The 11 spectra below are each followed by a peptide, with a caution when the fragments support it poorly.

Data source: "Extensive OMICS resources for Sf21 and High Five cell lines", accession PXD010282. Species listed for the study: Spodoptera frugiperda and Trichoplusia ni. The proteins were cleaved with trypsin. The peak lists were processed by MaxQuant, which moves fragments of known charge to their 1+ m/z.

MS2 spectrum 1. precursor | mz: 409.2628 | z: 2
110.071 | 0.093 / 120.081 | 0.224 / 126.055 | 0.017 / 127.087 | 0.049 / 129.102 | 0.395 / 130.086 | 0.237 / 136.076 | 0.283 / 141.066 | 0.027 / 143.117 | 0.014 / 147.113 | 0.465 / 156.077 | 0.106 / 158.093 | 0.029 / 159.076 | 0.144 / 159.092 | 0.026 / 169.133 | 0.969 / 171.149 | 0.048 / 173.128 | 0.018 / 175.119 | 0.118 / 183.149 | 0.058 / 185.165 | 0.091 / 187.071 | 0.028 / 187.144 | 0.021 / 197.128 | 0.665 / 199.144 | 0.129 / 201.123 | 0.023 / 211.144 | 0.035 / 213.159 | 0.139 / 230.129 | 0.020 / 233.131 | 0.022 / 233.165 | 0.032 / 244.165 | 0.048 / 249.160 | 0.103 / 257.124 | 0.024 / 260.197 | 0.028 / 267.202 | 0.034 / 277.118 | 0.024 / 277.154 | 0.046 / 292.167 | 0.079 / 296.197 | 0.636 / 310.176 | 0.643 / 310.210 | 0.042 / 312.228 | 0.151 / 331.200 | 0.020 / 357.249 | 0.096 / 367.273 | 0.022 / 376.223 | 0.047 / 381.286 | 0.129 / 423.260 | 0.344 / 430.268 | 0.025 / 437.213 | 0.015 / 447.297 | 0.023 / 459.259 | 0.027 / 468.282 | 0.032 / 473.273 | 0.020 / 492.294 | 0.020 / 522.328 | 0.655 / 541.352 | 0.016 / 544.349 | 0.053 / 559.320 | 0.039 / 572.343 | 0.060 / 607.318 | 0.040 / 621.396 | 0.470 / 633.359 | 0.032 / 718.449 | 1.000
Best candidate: VPVVLYK, highly likely, 95%
Molecular formula: C41H68N8O9
Organism: Spodoptera frugiperda
Neutral mass: 816.511 Da
Residues the ladder does not order: none
Peak labels:
129.102	y1-H2O
130.086	y1-NH3
136.076	Y immonium
147.113	y1
169.133	a2
171.149	int. VV-CO
185.165	int. VL-CO
197.128	b2
199.144	int. VV
213.159	int. VL
249.160	int. LY-CO
277.154	int. LY
292.167	y2-H2O
296.197	b3
310.176	y2
312.228	int. VVL
376.223	int. VLY
423.260	y3
522.328	y4
572.343	int. PVVLY
621.396	y5
718.449	y6

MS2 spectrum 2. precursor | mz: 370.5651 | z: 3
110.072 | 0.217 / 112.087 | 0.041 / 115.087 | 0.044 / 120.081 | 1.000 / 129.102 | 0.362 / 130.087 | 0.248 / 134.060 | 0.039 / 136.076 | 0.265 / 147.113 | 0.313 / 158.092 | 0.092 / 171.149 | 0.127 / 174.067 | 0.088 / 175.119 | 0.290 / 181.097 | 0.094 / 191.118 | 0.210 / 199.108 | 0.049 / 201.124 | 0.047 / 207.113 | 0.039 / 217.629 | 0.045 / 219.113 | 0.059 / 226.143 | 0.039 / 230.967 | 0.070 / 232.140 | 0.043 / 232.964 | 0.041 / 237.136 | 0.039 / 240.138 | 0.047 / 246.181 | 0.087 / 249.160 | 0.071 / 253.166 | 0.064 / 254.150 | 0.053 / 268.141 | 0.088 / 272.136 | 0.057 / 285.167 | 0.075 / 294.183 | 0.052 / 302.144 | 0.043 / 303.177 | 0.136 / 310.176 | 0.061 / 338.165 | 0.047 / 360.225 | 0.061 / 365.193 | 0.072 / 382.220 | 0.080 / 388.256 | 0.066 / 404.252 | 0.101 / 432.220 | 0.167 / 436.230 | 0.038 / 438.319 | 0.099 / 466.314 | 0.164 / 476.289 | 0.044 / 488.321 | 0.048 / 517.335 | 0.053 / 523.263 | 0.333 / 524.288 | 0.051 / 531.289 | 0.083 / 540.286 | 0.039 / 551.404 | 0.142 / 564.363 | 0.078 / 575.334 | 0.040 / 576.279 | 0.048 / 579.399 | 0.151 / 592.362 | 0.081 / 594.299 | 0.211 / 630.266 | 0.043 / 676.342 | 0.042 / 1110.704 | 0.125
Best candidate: IRPVIVEAGR, highly likely, 95%
Molecular formula: C49H88N16O13
Neutral mass: 1108.673 Da
Residues the ladder does not order: I1-V4
Peak labels:
112.087	R-NH3 immonium
158.092	y1-NH3
175.119	y1
232.140	y2
253.166	b2-NH3
285.167	y3-H2O
303.177	y3
432.220	y4
438.319	a4
466.314	b4
531.289	y5
551.404	a5
579.399	b5

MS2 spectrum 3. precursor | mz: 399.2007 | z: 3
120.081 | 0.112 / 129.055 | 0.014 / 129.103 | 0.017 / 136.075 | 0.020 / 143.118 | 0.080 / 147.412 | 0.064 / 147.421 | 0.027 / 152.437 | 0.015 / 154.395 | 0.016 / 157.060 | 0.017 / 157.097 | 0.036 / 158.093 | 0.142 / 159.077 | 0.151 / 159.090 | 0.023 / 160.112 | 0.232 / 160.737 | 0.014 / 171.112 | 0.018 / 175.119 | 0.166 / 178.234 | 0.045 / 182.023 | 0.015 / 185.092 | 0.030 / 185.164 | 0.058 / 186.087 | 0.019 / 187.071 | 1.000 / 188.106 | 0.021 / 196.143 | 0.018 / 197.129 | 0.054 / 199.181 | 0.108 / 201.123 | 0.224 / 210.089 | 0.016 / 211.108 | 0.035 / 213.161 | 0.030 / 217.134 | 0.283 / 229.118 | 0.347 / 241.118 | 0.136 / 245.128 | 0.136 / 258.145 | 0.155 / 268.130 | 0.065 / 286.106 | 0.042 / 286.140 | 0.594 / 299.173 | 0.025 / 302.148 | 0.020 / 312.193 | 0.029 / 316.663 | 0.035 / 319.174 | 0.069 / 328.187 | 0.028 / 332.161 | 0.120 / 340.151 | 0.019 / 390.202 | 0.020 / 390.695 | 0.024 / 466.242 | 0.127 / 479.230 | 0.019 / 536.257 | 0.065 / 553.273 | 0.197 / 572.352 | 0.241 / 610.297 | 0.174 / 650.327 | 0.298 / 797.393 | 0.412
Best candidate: no peptide assigned
Neutral mass: 1194.580 Da

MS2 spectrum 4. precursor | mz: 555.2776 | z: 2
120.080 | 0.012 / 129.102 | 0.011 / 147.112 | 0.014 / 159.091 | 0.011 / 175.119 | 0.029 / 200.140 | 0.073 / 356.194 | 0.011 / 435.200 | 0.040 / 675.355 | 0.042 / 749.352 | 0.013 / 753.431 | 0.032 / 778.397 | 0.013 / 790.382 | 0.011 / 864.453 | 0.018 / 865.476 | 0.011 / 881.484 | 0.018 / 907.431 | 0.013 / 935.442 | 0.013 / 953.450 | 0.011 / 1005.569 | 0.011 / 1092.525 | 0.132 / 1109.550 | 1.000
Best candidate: RYDLNSWR, highly likely, 90%
Molecular formula: C49H72N16O14
Neutral mass: 1108.541 Da
Residues the ladder does not order: L4-S6
Peak labels:
159.091	W immonium
175.119	y1
435.200	b3
675.355	y5
749.352	b6
790.382	y6
935.442	b7
953.450	y7
1109.550	prec

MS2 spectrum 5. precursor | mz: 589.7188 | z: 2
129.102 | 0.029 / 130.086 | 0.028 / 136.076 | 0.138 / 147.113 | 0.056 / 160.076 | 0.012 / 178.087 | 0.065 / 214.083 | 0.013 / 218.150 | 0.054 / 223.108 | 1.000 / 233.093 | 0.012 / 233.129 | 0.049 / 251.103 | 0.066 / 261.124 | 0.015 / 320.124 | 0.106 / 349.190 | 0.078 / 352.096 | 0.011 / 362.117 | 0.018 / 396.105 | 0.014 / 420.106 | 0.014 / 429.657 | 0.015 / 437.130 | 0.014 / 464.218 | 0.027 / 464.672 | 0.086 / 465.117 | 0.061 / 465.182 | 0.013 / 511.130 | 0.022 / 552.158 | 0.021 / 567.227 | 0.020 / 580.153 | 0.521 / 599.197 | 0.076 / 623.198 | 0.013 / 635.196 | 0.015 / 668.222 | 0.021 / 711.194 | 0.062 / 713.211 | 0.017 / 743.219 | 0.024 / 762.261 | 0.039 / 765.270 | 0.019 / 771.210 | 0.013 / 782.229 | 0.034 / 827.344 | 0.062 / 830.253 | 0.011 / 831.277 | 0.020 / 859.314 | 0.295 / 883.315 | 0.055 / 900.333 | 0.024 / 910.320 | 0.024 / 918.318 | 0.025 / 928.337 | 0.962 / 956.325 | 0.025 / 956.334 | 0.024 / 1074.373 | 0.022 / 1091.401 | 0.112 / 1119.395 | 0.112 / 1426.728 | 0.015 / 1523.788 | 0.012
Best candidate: no confident match
Neutral mass: 1177.423 Da

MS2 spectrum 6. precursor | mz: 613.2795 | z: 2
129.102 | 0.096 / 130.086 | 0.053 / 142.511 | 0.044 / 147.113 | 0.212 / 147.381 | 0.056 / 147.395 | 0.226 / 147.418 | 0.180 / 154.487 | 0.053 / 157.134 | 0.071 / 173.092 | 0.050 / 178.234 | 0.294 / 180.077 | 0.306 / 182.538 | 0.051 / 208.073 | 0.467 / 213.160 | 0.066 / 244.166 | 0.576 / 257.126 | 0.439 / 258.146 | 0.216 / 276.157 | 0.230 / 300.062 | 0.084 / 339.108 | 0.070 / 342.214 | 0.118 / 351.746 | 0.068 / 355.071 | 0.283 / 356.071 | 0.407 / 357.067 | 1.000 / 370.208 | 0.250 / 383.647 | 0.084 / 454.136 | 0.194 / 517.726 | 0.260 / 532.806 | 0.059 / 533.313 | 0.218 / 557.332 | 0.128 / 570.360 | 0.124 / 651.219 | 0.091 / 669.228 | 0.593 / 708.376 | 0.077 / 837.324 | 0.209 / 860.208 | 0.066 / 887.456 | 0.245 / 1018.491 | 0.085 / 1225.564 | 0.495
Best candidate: none found
Neutral mass: 1224.544 Da

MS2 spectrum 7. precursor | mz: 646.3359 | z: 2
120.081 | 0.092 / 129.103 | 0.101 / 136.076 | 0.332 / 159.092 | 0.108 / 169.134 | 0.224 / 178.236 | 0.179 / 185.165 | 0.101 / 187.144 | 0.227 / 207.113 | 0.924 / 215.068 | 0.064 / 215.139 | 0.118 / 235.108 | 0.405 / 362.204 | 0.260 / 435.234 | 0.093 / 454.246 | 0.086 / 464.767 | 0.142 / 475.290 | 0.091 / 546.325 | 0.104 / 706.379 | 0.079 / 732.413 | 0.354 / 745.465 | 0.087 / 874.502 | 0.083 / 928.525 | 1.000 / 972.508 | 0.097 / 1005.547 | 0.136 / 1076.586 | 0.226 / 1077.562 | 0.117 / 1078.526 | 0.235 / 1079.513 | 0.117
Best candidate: no peptide assigned
Neutral mass: 1290.657 Da

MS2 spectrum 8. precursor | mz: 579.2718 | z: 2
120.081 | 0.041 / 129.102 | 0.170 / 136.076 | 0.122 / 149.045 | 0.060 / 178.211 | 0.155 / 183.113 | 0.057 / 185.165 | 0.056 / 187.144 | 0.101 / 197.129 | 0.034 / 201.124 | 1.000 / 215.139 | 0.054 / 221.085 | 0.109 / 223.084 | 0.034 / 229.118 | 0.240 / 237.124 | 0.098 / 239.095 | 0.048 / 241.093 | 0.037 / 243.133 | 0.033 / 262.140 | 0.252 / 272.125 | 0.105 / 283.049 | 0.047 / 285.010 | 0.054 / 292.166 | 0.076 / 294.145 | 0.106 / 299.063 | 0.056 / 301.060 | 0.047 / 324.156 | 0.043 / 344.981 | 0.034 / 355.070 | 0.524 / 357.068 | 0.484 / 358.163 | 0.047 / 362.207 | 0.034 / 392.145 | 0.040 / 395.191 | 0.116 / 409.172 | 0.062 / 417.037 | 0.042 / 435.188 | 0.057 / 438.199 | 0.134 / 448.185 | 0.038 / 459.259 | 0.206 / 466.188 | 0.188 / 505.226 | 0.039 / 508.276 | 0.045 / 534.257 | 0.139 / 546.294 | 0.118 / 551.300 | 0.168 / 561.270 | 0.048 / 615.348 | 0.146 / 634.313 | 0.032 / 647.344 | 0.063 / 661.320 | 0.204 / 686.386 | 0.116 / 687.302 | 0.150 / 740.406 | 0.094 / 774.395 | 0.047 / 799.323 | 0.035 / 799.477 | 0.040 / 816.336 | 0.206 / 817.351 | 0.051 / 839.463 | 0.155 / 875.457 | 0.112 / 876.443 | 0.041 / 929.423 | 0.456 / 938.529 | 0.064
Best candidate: DIIEDFYKD, more likely than not, 65%
Neutral mass: 1156.529 Da
Peak labels:
120.081	F immonium
136.076	Y immonium
201.124	a2
229.118	b2
262.140	y2
358.163	int. IED
392.145	int. EDF
505.226	int. IEDF
687.302	y5
799.323	y6-NH3
816.336	y6
929.423	y7

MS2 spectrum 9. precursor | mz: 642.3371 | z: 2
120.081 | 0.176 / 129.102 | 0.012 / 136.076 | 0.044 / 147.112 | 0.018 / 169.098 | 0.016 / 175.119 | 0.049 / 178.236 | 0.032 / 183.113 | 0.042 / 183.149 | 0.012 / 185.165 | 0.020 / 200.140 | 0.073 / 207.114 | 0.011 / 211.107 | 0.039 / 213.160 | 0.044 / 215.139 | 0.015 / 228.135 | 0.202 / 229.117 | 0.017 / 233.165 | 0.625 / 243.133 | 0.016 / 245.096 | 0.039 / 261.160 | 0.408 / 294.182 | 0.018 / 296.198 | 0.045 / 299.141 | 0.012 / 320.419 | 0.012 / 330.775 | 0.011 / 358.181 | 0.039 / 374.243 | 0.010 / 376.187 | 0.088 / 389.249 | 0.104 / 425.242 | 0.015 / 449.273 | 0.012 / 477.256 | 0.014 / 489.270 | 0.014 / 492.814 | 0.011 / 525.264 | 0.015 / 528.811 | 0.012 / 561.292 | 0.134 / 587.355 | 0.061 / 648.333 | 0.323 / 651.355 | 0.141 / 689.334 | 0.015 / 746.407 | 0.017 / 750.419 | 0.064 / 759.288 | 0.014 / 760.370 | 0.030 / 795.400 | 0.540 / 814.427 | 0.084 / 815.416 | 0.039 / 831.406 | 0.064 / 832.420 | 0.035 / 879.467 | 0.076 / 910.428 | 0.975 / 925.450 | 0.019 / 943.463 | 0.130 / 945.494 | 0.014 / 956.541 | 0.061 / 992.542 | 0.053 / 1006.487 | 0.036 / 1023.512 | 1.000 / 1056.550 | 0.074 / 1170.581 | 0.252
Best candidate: IFIDFSGDLTR, almost certain, 98%
Molecular formula: C59H90N14O18
Organism: Trichoplusia ni
Neutral mass: 1282.660 Da
Residues the ladder does not order: S6-D8, L9-T10
Peak labels:
120.081	F immonium
175.119	y1
215.139	int. LT
229.117	int. ID
233.165	a2
261.160	b2
374.243	b3
376.187	int. FID
389.249	y3
489.270	b4
648.333	y6
795.400	y7
910.428	y8
1006.487	y9-NH3
1023.512	y9
1170.581	y10

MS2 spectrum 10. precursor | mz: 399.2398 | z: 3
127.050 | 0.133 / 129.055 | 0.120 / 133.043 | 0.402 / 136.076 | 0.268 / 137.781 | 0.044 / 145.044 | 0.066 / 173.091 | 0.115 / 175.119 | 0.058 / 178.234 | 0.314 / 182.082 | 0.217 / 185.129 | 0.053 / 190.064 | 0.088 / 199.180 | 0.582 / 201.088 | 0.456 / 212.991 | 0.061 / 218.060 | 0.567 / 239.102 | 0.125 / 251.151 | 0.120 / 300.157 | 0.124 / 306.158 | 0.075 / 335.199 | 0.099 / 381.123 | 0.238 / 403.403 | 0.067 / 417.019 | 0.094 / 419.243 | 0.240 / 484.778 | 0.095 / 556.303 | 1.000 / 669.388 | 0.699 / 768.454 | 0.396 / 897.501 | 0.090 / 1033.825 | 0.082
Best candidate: unknown
Neutral mass: 1194.698 Da

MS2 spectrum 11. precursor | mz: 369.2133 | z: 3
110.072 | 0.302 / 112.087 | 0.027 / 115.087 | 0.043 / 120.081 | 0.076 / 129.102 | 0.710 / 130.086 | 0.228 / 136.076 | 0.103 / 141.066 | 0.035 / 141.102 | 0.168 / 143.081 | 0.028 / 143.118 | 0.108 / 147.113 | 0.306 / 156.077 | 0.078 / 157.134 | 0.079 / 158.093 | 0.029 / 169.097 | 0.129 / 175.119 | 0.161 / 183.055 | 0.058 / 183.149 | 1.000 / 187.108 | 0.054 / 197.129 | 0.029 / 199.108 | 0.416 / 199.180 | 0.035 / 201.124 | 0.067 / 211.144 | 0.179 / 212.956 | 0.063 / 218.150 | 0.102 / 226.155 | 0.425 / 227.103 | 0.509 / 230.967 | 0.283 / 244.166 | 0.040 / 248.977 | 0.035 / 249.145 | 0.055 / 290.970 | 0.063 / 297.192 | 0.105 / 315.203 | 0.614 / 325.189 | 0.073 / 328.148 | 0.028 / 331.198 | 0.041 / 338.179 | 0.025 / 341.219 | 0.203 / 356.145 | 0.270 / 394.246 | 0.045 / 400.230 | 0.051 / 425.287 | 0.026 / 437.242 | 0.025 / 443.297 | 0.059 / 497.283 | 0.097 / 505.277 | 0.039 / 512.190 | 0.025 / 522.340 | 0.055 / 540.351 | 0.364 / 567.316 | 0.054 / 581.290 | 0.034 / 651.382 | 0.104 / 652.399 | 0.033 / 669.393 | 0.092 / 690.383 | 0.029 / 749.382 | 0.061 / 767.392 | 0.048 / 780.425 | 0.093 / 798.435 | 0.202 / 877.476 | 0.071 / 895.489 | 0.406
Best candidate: no reliable match
Neutral mass: 1104.618 Da